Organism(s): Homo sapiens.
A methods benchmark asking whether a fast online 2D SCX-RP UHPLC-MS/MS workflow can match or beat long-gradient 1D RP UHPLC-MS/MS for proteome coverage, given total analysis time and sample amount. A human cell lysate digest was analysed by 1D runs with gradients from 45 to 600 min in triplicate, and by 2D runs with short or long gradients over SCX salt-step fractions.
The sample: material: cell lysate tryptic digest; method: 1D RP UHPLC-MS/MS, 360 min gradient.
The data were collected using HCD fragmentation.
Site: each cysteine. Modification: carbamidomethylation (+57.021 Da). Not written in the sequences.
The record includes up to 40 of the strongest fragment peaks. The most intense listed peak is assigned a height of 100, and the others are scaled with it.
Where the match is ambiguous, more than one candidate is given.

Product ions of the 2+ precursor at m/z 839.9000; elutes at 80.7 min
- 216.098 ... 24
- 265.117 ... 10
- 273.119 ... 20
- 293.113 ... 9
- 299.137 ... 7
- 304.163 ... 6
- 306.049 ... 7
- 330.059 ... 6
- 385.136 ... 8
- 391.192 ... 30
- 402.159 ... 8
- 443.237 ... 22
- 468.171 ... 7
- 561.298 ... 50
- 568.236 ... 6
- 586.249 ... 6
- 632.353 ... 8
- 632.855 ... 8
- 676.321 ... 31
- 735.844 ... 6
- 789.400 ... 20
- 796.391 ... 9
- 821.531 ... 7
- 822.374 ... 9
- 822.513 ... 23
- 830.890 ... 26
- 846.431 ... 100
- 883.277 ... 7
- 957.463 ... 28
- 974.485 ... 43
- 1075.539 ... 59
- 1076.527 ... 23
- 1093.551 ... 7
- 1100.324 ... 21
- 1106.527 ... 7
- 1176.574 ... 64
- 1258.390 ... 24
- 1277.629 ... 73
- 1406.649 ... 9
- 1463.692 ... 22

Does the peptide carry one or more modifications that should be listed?
Modifications to report: none.

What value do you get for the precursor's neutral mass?
Neutral mass: 1677.785 Da; formula: (m/z − 1.00728) × 2.

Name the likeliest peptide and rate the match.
{"TNGETTTQGLDGLSER": "very strong, 99%"}

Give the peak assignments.
216.098 b2
273.119 b3
304.163 y2
385.136 b4-NH3
391.192 y3
402.159 b4
561.298 y5
586.249 b6-H2O
676.321 y6
789.400 y7
830.890 precursor-H2O²⁺
846.431 y8
957.463 y9-NH3
974.485 y9
1075.539 y10
1176.574 y11
1277.629 y12
1406.649 y13
1463.692 y14

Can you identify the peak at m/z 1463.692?
The peak at m/z 1463.692 comes from y14, that is, the last 14 residues (GETTTQGLDGLSER), charge 1+.